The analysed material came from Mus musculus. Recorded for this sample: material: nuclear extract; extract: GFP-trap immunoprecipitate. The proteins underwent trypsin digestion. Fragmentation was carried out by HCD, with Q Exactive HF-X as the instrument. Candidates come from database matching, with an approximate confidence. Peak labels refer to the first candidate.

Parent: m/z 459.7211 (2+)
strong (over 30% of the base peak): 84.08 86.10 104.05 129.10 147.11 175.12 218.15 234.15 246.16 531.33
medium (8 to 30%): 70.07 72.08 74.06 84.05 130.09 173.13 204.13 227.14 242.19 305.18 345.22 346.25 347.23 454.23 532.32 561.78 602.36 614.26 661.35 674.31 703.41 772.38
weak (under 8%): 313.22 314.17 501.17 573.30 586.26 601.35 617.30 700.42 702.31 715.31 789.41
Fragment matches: 147.11 is y1 | 204.13 is y2 | 305.18 is y3 | 532.32 is y5 | 501.17 is b4 | 614.26 is b5 | 715.31 is b6 | 129.10 is y1-H2O | 130.09 is y1-NH3 | 586.26 is a5 | 74.06 is Imm-T | 84.05 is Imm-Q-NH3 | 84.08 is Imm-K-NH3 | 86.10 is Imm-L/I | 104.05 is Imm-M
Leading candidate: M[+15.9949]QE[-18.0106]NITGK
Chance of being right: 40%